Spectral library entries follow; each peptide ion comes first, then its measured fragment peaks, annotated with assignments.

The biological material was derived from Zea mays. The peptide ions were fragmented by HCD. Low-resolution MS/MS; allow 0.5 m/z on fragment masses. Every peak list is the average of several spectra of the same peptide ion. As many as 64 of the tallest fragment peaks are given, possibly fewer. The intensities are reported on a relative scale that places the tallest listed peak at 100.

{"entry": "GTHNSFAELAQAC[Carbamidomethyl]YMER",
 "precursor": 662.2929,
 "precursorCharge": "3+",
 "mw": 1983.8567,
 "peaks": [[129.41, 30], [136.03, 56, "imm Y"], [143.08, 17], [147.15, 12], [157.14, 14, "y(1)-H2O"], [159.16, 15, "b(2)"], [161.09, 33], [171.07, 30], [175.17, 27, "y(1)"], [189.11, 30], [201.19, 11], [207.16, 10], [226.18, 19], [244.15, 16], [249.20, 14, "b(5) 2+"], [272.19, 18], [278.18, 19, "b(3)-H2O"], [318.24, 15], [322.29, 11], [341.18, 16], [344.24, 18], [359.19, 11], [389.31, 12], [431.30, 10], [435.28, 13, "y(3)"], [470.36, 18], [483.86, 11], [485.39, 39], [550.36, 12], [559.35, 22], [560.06, 13], [584.42, 26], [593.54, 15], [598.35, 25, "y(4)"], [644.46, 14, "b(6)"], [685.47, 67, "b(13)-H2O 2+"], [686.44, 19], [715.52, 18, "b(7)"], [725.07, 63], [730.45, 11], [738.14, 14], [746.41, 12], [758.39, 44, "y(5)"], [759.37, 17, "y(5) isotope"], [768.62, 15], [800.50, 100], [801.48, 29], [817.47, 12], [826.45, 11, "b(8)-H2O"], [829.45, 57, "y(6)"], [830.43, 15, "y(6) isotope"], [844.42, 44, "b(8)"], [845.52, 10], [940.44, 17, "y(7)-NH3"], [947.53, 84], [948.52, 28], [957.49, 52, "y(7)"], [958.47, 18, "y(7) isotope"], [980.51, 18], [1028.53, 33, "y(8) or b(10)"], [1034.57, 85], [1035.56, 36], [1135.60, 64], [1136.62, 27]]}
Certainty: almost certain

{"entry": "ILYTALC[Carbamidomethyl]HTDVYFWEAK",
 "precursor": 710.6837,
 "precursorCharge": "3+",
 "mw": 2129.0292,
 "peaks": [[533.37, 72, "y(4)"], [820.64, 90, "y(13) 2+"], [843.56, 59, "y(6)"], [871.18, 100, "y(14) 2+"], [942.58, 34, "y(7)"], [1158.68, 77, "y(9)"], [1159.66, 37, "y(9) isotope"], [1295.69, 73, "y(10)"], [1296.71, 41, "y(10) isotope"], [1371.70, 40], [1455.79, 49, "y(11)"]]}
Certainty: almost certain

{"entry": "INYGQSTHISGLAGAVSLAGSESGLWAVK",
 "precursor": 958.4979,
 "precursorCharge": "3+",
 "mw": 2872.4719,
 "peaks": [[428.31, 9], [503.43, 31, "y(4)"], [616.47, 12, "y(5)"], [673.55, 19, "y(6)"], [788.50, 15], [889.60, 17, "y(8)"], [901.56, 15, "b(8)"], [976.64, 24, "y(9)"], [1014.59, 16, "b(9)"], [1015.60, 14], [1033.63, 100, "y(10)"], [1034.65, 57, "y(10) isotope"], [1104.65, 59, "y(11)"], [1105.65, 37, "y(11) isotope"], [1158.69, 19, "b(11)"], [1243.66, 13, "a(12)"], [1271.73, 15, "b(12)"], [1272.76, 13, "b(12) isotope"], [1304.81, 32, "y(13)"], [1305.78, 24, "y(13) isotope"], [1342.82, 17, "b(13)"], [1343.80, 15, "b(13) isotope"], [1470.89, 16, "b(15)"]]}
Certainty: almost certain